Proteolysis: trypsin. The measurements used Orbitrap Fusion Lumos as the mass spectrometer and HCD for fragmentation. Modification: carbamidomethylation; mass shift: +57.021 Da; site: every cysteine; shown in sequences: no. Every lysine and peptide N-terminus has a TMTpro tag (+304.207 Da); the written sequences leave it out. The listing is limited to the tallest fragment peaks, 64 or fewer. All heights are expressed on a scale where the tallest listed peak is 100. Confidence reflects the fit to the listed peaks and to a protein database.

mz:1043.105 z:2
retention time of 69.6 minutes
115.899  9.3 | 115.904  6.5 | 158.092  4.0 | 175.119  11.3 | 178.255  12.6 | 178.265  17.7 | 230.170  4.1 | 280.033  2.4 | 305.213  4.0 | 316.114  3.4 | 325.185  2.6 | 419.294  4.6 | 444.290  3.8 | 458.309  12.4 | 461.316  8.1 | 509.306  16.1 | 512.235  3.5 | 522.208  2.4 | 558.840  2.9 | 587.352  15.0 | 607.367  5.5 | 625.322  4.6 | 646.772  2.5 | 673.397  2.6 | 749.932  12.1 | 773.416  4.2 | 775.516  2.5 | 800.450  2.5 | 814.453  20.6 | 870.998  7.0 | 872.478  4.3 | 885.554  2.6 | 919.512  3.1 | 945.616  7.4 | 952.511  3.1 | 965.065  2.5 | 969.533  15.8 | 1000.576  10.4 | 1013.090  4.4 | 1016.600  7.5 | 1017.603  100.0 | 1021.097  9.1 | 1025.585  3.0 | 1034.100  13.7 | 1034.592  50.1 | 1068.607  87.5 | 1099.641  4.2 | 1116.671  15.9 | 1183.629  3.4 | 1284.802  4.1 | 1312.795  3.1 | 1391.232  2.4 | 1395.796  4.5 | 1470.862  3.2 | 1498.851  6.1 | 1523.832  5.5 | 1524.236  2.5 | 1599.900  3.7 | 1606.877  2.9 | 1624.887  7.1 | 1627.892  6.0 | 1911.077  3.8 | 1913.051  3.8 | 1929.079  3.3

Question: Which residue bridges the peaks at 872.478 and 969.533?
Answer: The peaks are 97.055 apart, matching proline (P) with residue mass 97.053.

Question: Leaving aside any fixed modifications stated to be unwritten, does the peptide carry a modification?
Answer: No, none to report.

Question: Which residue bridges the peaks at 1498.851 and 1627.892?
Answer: The step is 129.041; glutamate (E) has residue mass 129.043 and matches it.

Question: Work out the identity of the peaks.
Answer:
mz,ion
175.119,y1 +R
458.309,y4 +LLG
587.352,y5 +E
773.416,y7 +GE
872.478,y8 +V
969.533,y9 +P
1068.607,y10 +V
1183.629,y11 +D
1395.796,y13 +IV
1523.832,y15 +GA
1624.887,y16 +T
461.316,b1 +R
1017.603,b7
1116.671,b8 +V
558.840,b8(2+)
607.367,b9(2+) +P
1312.795,b10 +V
1498.851,b12 +GE
749.932,b12(2+)
1627.892,b13 +E
814.453,b13(2+)
870.998,b14(2+) +L
1911.077,b16 +LG
158.092,y1-NH3
952.511,y9-NH3
1606.877,y16-H2O
673.397,b4-NH3
885.554,b6-NH3
1000.576,b7-NH3
1099.641,b8-NH3
1284.802,a10
1470.862,a12
1599.900,a13
1034.100,p-H2O(2+)
1034.592,p-NH3(2+)
316.114,internal GEE
512.235,internal PVGEE
625.322,internal PVGEEL
305.213,whole tag

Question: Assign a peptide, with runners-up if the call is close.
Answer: RTGAIVDVPVGEELLGR 99%

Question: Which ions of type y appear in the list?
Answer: y1, y4, y5, y7, y8, y9, y10, y11, y13, y15 and y16.

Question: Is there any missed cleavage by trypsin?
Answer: 1, namely after R1.